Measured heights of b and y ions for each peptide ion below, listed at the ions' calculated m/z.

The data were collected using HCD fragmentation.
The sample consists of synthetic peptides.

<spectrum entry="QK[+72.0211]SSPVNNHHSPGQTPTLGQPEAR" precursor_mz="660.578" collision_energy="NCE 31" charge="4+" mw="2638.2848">
<ms2>
<Peak productMz="175.119" rel="16" label="y1"/>
<Peak productMz="236.629" rel="4" label="y4++"/>
<Peak productMz="246.156" rel="26" label="y2"/>
<Peak productMz="300.653" rel="1" label="b5++"/>
<Peak productMz="300.659" rel="1" label="y5++"/>
<Peak productMz="329.182" rel="16" label="b2"/>
<Peak productMz="375.199" rel="8" label="y3"/>
<Peak productMz="385.711" rel="7" label="y7++"/>
<Peak productMz="407.209" rel="1" label="b7++"/>
<Peak productMz="416.214" rel="15" label="b3"/>
<Peak productMz="436.235" rel="2" label="y8++"/>
<Peak productMz="472.251" rel="62" label="y4"/>
<Peak productMz="481.564" rel="10" label="b13+++"/>
<Peak productMz="484.762" rel="50" label="y9++"/>
<Peak productMz="600.299" rel="12" label="b5"/>
<Peak productMz="600.310" rel="12" label="y5"/>
<Peak productMz="601.289" rel="11" label="b10++"/>
<Peak productMz="623.966" rel="7" label="b17+++"/>
<Peak productMz="644.805" rel="17" label="b11++"/>
<Peak productMz="657.331" rel="100" label="y6"/>
<Peak productMz="661.661" rel="5" label="b18+++"/>
<Peak productMz="680.668" rel="9" label="b19+++"/>
<Peak productMz="680.672" rel="9" label="y19+++"/>
<Peak productMz="693.331" rel="1" label="b12++"/>
<Peak productMz="699.367" rel="3" label="b6"/>
<Peak productMz="721.842" rel="18" label="b13++"/>
<Peak productMz="770.416" rel="31" label="y7"/>
<Peak productMz="785.871" rel="7" label="b14++"/>
<Peak productMz="822.398" rel="3" label="b23+++"/>
<Peak productMz="836.395" rel="17" label="b15++"/>
<Peak productMz="871.463" rel="51" label="y8"/>
<Peak productMz="935.446" rel="2" label="b17++"/>
<Peak productMz="968.516" rel="45" label="y9"/>
<Peak productMz="1201.571" rel="2" label="b10"/>
<Peak productMz="1288.603" rel="3" label="b11"/>
</ms2>
</spectrum>

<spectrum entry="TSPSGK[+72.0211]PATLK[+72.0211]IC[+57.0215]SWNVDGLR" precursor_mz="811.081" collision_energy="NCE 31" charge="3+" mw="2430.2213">
<ms2>
<Peak productMz="175.119" rel="100" label="y1"/>
<Peak productMz="189.087" rel="16" label="b2"/>
<Peak productMz="280.164" rel="3" label="y5++"/>
<Peak productMz="288.203" rel="28" label="y2"/>
<Peak productMz="315.658" rel="1" label="b6++"/>
<Peak productMz="337.185" rel="1" label="y6++"/>
<Peak productMz="345.224" rel="71" label="y3"/>
<Peak productMz="373.172" rel="8" label="b4"/>
<Peak productMz="399.703" rel="7" label="b8++"/>
<Peak productMz="430.193" rel="3" label="b5"/>
<Peak productMz="430.225" rel="1" label="y7++"/>
<Peak productMz="450.227" rel="6" label="b9++"/>
<Peak productMz="460.251" rel="37" label="y4"/>
<Peak productMz="559.320" rel="19" label="y5"/>
<Peak productMz="606.827" rel="3" label="b11++"/>
<Peak productMz="630.309" rel="39" label="b6"/>
<Peak productMz="673.363" rel="43" label="y6"/>
<Peak productMz="727.362" rel="1" label="b7"/>
<Peak productMz="766.898" rel="10" label="y12++"/>
<Peak productMz="786.901" rel="1" label="b14++"/>
<Peak productMz="798.399" rel="2" label="b8"/>
<Peak productMz="859.442" rel="41" label="y7"/>
<Peak productMz="899.447" rel="3" label="b9"/>
<Peak productMz="946.474" rel="61" label="y8"/>
<Peak productMz="1012.531" rel="19" label="b10"/>
<Peak productMz="1122.078" rel="4" label="y19++"/>
<Peak productMz="1212.647" rel="7" label="b11"/>
<Peak productMz="1325.731" rel="11" label="b12"/>
<Peak productMz="1532.789" rel="3" label="y12"/>
<Peak productMz="1572.794" rel="1" label="b14"/>
</ms2>
</spectrum>

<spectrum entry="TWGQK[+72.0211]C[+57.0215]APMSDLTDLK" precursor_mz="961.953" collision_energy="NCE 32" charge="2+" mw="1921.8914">
<ms2>
<Peak productMz="147.113" rel="32" label="y1"/>
<Peak productMz="260.197" rel="27" label="y2"/>
<Peak productMz="288.134" rel="53" label="b2"/>
<Peak productMz="345.156" rel="15" label="b3"/>
<Peak productMz="375.224" rel="23" label="y3"/>
<Peak productMz="473.214" rel="9" label="b4"/>
<Peak productMz="476.271" rel="19" label="y4"/>
<Peak productMz="510.258" rel="9" label="y9++"/>
<Peak productMz="589.356" rel="25" label="y5"/>
<Peak productMz="625.791" rel="3" label="y11++"/>
<Peak productMz="673.330" rel="8" label="b5"/>
<Peak productMz="704.383" rel="8" label="y6"/>
<Peak productMz="791.415" rel="25" label="y7"/>
<Peak productMz="833.361" rel="4" label="b6"/>
<Peak productMz="922.455" rel="8" label="y8"/>
<Peak productMz="1019.508" rel="100" label="y9"/>
<Peak productMz="1090.545" rel="50" label="y10"/>
<Peak productMz="1219.523" rel="1" label="b10"/>
</ms2>
</spectrum>

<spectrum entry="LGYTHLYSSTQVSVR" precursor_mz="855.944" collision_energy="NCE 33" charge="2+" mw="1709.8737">
<ms2>
<Peak productMz="175.119" rel="46" label="y1"/>
<Peak productMz="334.176" rel="4" label="b3"/>
<Peak productMz="361.219" rel="5" label="y3"/>
<Peak productMz="460.288" rel="4" label="y4"/>
<Peak productMz="572.283" rel="21" label="b5"/>
<Peak productMz="638.836" rel="18" label="y11++"/>
<Peak productMz="685.367" rel="22" label="b6"/>
<Peak productMz="689.360" rel="5" label="y12++"/>
<Peak productMz="770.891" rel="4" label="y13++"/>
<Peak productMz="776.426" rel="8" label="y7"/>
<Peak productMz="799.402" rel="6" label="y14++"/>
<Peak productMz="848.430" rel="5" label="b7"/>
<Peak productMz="863.458" rel="39" label="y8"/>
<Peak productMz="1026.521" rel="100" label="y9"/>
<Peak productMz="1123.542" rel="5" label="b10"/>
<Peak productMz="1139.605" rel="56" label="y10"/>
<Peak productMz="1276.664" rel="21" label="y11"/>
</ms2>
</spectrum>

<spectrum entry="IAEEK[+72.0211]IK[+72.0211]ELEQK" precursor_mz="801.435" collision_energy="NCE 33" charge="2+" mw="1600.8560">
<ms2>
<Peak productMz="147.113" rel="34" label="y1"/>
<Peak productMz="185.128" rel="55" label="b2"/>
<Peak productMz="275.171" rel="27" label="y2"/>
<Peak productMz="314.171" rel="20" label="b3"/>
<Peak productMz="404.214" rel="19" label="y3"/>
<Peak productMz="423.732" rel="2" label="y6++"/>
<Peak productMz="443.214" rel="10" label="b4"/>
<Peak productMz="517.298" rel="37" label="y4"/>
<Peak productMz="580.332" rel="4" label="y8++"/>
<Peak productMz="643.330" rel="20" label="b5"/>
<Peak productMz="644.853" rel="2" label="y9++"/>
<Peak productMz="646.341" rel="45" label="y5"/>
<Peak productMz="756.414" rel="8" label="b6"/>
<Peak productMz="846.457" rel="100" label="y6"/>
<Peak productMz="956.530" rel="4" label="b7"/>
<Peak productMz="959.541" rel="78" label="y7"/>
<Peak productMz="1085.573" rel="7" label="b8"/>
<Peak productMz="1159.657" rel="40" label="y8"/>
<Peak productMz="1288.699" rel="25" label="y9"/>
<Peak productMz="1417.742" rel="23" label="y10"/>
<Peak productMz="1488.779" rel="17" label="y11"/>
</ms2>
</spectrum>

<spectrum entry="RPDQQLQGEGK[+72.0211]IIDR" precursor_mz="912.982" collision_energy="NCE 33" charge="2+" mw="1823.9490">
<ms2>
<Peak productMz="175.119" rel="95" label="y1"/>
<Peak productMz="254.161" rel="34" label="b2"/>
<Peak productMz="290.146" rel="7" label="y2"/>
<Peak productMz="369.188" rel="100" label="b3"/>
<Peak productMz="403.230" rel="5" label="y3"/>
<Peak productMz="497.247" rel="6" label="b4"/>
<Peak productMz="516.314" rel="3" label="y4"/>
<Peak productMz="625.305" rel="6" label="b5"/>
<Peak productMz="655.328" rel="9" label="b11++"/>
<Peak productMz="711.870" rel="3" label="b12++"/>
<Peak productMz="716.430" rel="1" label="y5"/>
<Peak productMz="738.389" rel="8" label="b6"/>
<Peak productMz="773.452" rel="30" label="y6"/>
<Peak productMz="834.931" rel="3" label="y14++"/>
<Peak productMz="866.448" rel="9" label="b7"/>
<Peak productMz="902.494" rel="1" label="y7"/>
<Peak productMz="923.469" rel="5" label="b8"/>
<Peak productMz="959.516" rel="8" label="y8"/>
<Peak productMz="1052.512" rel="25" label="b9"/>
<Peak productMz="1087.574" rel="6" label="y9"/>
<Peak productMz="1109.533" rel="10" label="b10"/>
<Peak productMz="1200.658" rel="8" label="y10"/>
<Peak productMz="1309.650" rel="16" label="b11"/>
<Peak productMz="1328.717" rel="5" label="y11"/>
<Peak productMz="1422.734" rel="12" label="b12"/>
<Peak productMz="1456.775" rel="79" label="y12"/>
<Peak productMz="1535.818" rel="4" label="b13"/>
<Peak productMz="1571.802" rel="29" label="y13"/>
<Peak productMz="1650.845" rel="65" label="b14"/>
<Peak productMz="1668.855" rel="20" label="y14"/>
</ms2>
</spectrum>

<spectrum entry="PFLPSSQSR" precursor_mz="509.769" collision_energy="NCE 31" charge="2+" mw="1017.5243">
<ms2>
<Peak productMz="175.119" rel="18" label="y1"/>
<Peak productMz="245.128" rel="80" label="b2"/>
<Peak productMz="262.151" rel="2" label="y2"/>
<Peak productMz="282.640" rel="1" label="y5++"/>
<Peak productMz="358.213" rel="11" label="b3"/>
<Peak productMz="387.709" rel="3" label="y7++"/>
<Peak productMz="455.265" rel="1" label="b4"/>
<Peak productMz="461.243" rel="2" label="y8++"/>
<Peak productMz="477.242" rel="5" label="y4"/>
<Peak productMz="564.274" rel="6" label="y5"/>
<Peak productMz="629.329" rel="3" label="b6"/>
<Peak productMz="661.326" rel="100" label="y6"/>
<Peak productMz="757.388" rel="2" label="b7"/>
<Peak productMz="774.410" rel="27" label="y7"/>
<Peak productMz="844.420" rel="1" label="b8"/>
<Peak productMz="921.479" rel="11" label="y8"/>
</ms2>
</spectrum>

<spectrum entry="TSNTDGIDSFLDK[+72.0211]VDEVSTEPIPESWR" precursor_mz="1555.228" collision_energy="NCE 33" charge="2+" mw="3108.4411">
<ms2>
<Peak productMz="175.119" rel="11" label="y1"/>
<Peak productMz="303.130" rel="3" label="b3"/>
<Peak productMz="361.198" rel="7" label="y2"/>
<Peak productMz="404.178" rel="3" label="b4"/>
<Peak productMz="448.230" rel="21" label="y3"/>
<Peak productMz="519.205" rel="3" label="b5"/>
<Peak productMz="577.273" rel="2" label="y4"/>
<Peak productMz="674.326" rel="100" label="y5"/>
<Peak productMz="689.310" rel="5" label="b7"/>
<Peak productMz="787.410" rel="3" label="y6"/>
<Peak productMz="884.462" rel="80" label="y7"/>
<Peak productMz="1013.505" rel="19" label="y8"/>
<Peak productMz="1114.553" rel="17" label="y9"/>
<Peak productMz="1201.585" rel="51" label="y10"/>
<Peak productMz="1300.653" rel="12" label="y11"/>
<Peak productMz="1429.696" rel="11" label="y12"/>
<Peak productMz="1544.723" rel="25" label="y13"/>
<Peak productMz="1643.791" rel="8" label="y14"/>
<Peak productMz="1843.907" rel="6" label="y15"/>
<Peak productMz="1958.934" rel="5" label="y16"/>
</ms2>
</spectrum>

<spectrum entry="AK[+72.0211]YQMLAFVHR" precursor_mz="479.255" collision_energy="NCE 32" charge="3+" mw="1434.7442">
<ms2>
<Peak productMz="156.593" rel="3" label="y2++"/>
<Peak productMz="175.119" rel="41" label="y1"/>
<Peak productMz="206.127" rel="5" label="y3++"/>
<Peak productMz="272.160" rel="63" label="b2"/>
<Peak productMz="279.661" rel="13" label="y4++"/>
<Peak productMz="282.145" rel="6" label="b4++"/>
<Peak productMz="312.178" rel="33" label="y2"/>
<Peak productMz="315.180" rel="9" label="y5++"/>
<Peak productMz="347.665" rel="1" label="b5++"/>
<Peak productMz="371.722" rel="3" label="y6++"/>
<Peak productMz="404.207" rel="3" label="b6++"/>
<Peak productMz="411.246" rel="40" label="y3"/>
<Peak productMz="435.224" rel="17" label="b3"/>
<Peak productMz="437.242" rel="9" label="y7++"/>
<Peak productMz="439.726" rel="1" label="b7++"/>
<Peak productMz="501.271" rel="2" label="y8++"/>
<Peak productMz="513.260" rel="1" label="b8++"/>
<Peak productMz="558.315" rel="66" label="y4"/>
<Peak productMz="563.282" rel="31" label="b4"/>
<Peak productMz="582.803" rel="5" label="y9++"/>
<Peak productMz="629.352" rel="100" label="y5"/>
<Peak productMz="631.324" rel="1" label="b10++"/>
<Peak productMz="682.861" rel="2" label="y10++"/>
<Peak productMz="694.323" rel="33" label="b5"/>
<Peak productMz="742.436" rel="29" label="y6"/>
<Peak productMz="807.407" rel="5" label="b6"/>
<Peak productMz="873.476" rel="36" label="y7"/>
<Peak productMz="878.444" rel="1" label="b7"/>
<Peak productMz="1001.535" rel="4" label="y8"/>
</ms2>
</spectrum>

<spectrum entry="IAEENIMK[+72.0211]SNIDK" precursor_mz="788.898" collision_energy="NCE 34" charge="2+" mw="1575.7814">
<ms2>
<Peak productMz="147.113" rel="17" label="y1"/>
<Peak productMz="185.128" rel="51" label="b2"/>
<Peak productMz="262.140" rel="35" label="y2"/>
<Peak productMz="314.171" rel="21" label="b3"/>
<Peak productMz="375.224" rel="12" label="y3"/>
<Peak productMz="443.214" rel="5" label="b4"/>
<Peak productMz="454.231" rel="4" label="y7++"/>
<Peak productMz="489.267" rel="19" label="y4"/>
<Peak productMz="557.257" rel="14" label="b5"/>
<Peak productMz="576.299" rel="53" label="y5"/>
<Peak productMz="670.341" rel="7" label="b6"/>
<Peak productMz="776.415" rel="48" label="y6"/>
<Peak productMz="907.455" rel="100" label="y7"/>
<Peak productMz="1020.539" rel="30" label="y8"/>
<Peak productMz="1134.582" rel="30" label="y9"/>
<Peak productMz="1263.625" rel="18" label="y10"/>
<Peak productMz="1392.667" rel="17" label="y11"/>
<Peak productMz="1463.705" rel="18" label="y12"/>
</ms2>
</spectrum>

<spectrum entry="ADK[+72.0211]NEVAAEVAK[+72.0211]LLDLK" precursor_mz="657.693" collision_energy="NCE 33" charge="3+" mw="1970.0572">
<ms2>
<Peak productMz="147.113" rel="88" label="y1"/>
<Peak productMz="187.071" rel="41" label="b2"/>
<Peak productMz="260.197" rel="41" label="y2"/>
<Peak productMz="375.224" rel="41" label="y3"/>
<Peak productMz="400.693" rel="51" label="b7++"/>
<Peak productMz="488.308" rel="52" label="y4"/>
<Peak productMz="630.273" rel="52" label="b5"/>
<Peak productMz="800.378" rel="40" label="b7"/>
<Peak productMz="801.508" rel="59" label="y6"/>
<Peak productMz="872.545" rel="100" label="y7"/>
<Peak productMz="1100.656" rel="45" label="y9"/>
</ms2>
</spectrum>

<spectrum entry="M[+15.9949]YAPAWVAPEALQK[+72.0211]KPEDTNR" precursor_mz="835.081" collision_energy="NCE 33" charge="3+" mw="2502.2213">
<ms2>
<Peak productMz="175.119" rel="24" label="y1"/>
<Peak productMz="311.106" rel="97" label="b2"/>
<Peak productMz="382.143" rel="100" label="b3"/>
<Peak productMz="390.210" rel="26" label="y3"/>
<Peak productMz="505.237" rel="6" label="y4"/>
<Peak productMz="550.233" rel="3" label="b5"/>
<Peak productMz="686.365" rel="11" label="y11++"/>
<Peak productMz="731.332" rel="79" label="y6"/>
<Peak productMz="736.312" rel="3" label="b6"/>
<Peak productMz="799.413" rel="61" label="y13++"/>
<Peak productMz="834.931" rel="58" label="y14++"/>
<Peak productMz="859.427" rel="27" label="y7"/>
<Peak productMz="884.465" rel="24" label="y15++"/>
<Peak productMz="935.482" rel="4" label="b16++"/>
<Peak productMz="977.505" rel="17" label="y16++"/>
<Peak productMz="1013.024" rel="10" label="y17++"/>
<Peak productMz="1059.543" rel="22" label="y8"/>
<Peak productMz="1061.550" rel="53" label="y18++"/>
<Peak productMz="1097.069" rel="9" label="y19++"/>
<Peak productMz="1187.601" rel="19" label="y9"/>
<Peak productMz="1300.686" rel="10" label="y10"/>
<Peak productMz="1371.723" rel="8" label="y11"/>
<Peak productMz="1500.765" rel="6" label="y12"/>
<Peak productMz="1597.818" rel="91" label="y13"/>
<Peak productMz="1668.855" rel="34" label="y14"/>
<Peak productMz="1767.924" rel="9" label="y15"/>
</ms2>
</spectrum>

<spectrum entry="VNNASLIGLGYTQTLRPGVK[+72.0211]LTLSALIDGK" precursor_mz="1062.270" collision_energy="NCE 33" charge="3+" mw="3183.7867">
<ms2>
<Peak productMz="147.113" rel="9" label="y1"/>
<Peak productMz="204.134" rel="57" label="y2"/>
<Peak productMz="214.119" rel="34" label="b2"/>
<Peak productMz="319.161" rel="58" label="y3"/>
<Peak productMz="328.162" rel="35" label="b3"/>
<Peak productMz="399.199" rel="14" label="b4"/>
<Peak productMz="432.245" rel="42" label="y4"/>
<Peak productMz="486.231" rel="7" label="b5"/>
<Peak productMz="545.329" rel="29" label="y5"/>
<Peak productMz="599.315" rel="13" label="b6"/>
<Peak productMz="616.366" rel="16" label="y6"/>
<Peak productMz="703.398" rel="23" label="y7"/>
<Peak productMz="820.491" rel="6" label="y15++"/>
<Peak productMz="882.504" rel="7" label="b9"/>
<Peak productMz="917.530" rel="10" label="y9"/>
<Peak productMz="1042.110" rel="25" label="y19++"/>
<Peak productMz="1123.641" rel="14" label="y20++"/>
<Peak productMz="1152.152" rel="56" label="y21++"/>
<Peak productMz="1208.694" rel="14" label="y22++"/>
<Peak productMz="1230.730" rel="7" label="y11"/>
<Peak productMz="1237.205" rel="100" label="y23++"/>
<Peak productMz="1285.221" rel="14" label="b24++"/>
<Peak productMz="1293.747" rel="37" label="y24++"/>
<Peak productMz="1350.289" rel="11" label="y25++"/>
<Peak productMz="1393.805" rel="21" label="y26++"/>
<Peak productMz="1483.873" rel="17" label="y14"/>
</ms2>
</spectrum>

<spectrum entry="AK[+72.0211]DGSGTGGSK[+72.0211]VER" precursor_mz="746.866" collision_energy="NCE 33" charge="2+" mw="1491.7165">
<ms2>
<Peak productMz="175.119" rel="34" label="y1"/>
<Peak productMz="272.160" rel="39" label="b2"/>
<Peak productMz="304.162" rel="8" label="y2"/>
<Peak productMz="387.187" rel="17" label="b3"/>
<Peak productMz="403.230" rel="6" label="y3"/>
<Peak productMz="444.209" rel="3" label="b4"/>
<Peak productMz="531.241" rel="3" label="b5"/>
<Peak productMz="603.346" rel="4" label="y4"/>
<Peak productMz="804.421" rel="37" label="y7"/>
<Peak productMz="905.469" rel="15" label="y8"/>
<Peak productMz="962.490" rel="42" label="y9"/>
<Peak productMz="1049.522" rel="21" label="y10"/>
<Peak productMz="1106.544" rel="47" label="y11"/>
<Peak productMz="1221.571" rel="100" label="y12"/>
</ms2>
</spectrum>